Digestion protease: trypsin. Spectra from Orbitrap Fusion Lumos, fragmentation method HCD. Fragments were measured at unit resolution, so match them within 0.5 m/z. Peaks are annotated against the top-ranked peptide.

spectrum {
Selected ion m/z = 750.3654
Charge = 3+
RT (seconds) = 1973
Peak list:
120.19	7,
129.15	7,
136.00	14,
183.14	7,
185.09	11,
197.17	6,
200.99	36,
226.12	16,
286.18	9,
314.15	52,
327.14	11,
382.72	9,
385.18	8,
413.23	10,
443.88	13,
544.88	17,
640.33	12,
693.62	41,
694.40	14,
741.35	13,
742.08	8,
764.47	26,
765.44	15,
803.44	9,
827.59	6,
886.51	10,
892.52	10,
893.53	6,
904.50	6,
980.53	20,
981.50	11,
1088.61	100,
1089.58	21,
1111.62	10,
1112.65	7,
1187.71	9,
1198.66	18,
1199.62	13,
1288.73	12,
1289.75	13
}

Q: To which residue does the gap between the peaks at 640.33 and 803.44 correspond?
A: For a gap of 163.11, the match is tyrosine (Y), with residue mass 163.06.

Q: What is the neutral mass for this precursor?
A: The value is 2248.074 Da, the product of (m/z − 1.00728) and 3.

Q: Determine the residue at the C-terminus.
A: It is lysine (K).

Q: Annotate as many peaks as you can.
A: y6 764.47; y6^2 382.72; y7 +E 893.53; y8 +S 980.53; y9 +M 1111.62; y10 +S 1198.66; b2 +PQ 226.12; b3 +T 327.14; b6 +ALE 640.33; b7 +Y 803.44; b8 +T 904.50; y1-H2O 129.15; b8-H2O 886.51; imm. F 120.19; imm. Y 136.00; y6+i 765.44; y8+i 981.50; y9+i 1112.65; y10+i 1199.62

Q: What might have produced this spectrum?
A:
* PQTALEYTFSMSEPQTYKK (prob. 0.99)

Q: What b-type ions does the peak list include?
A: b2, b3, b6, b7 and b8.

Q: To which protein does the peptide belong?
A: Sodium/potassium-transporting ATPase subunit beta-3 (Atp1b3, P97370), residues 87 to 105.

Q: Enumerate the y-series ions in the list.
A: y6, y7, y8, y9 and y10.

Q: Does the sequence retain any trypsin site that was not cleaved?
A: 1 altogether: after K18.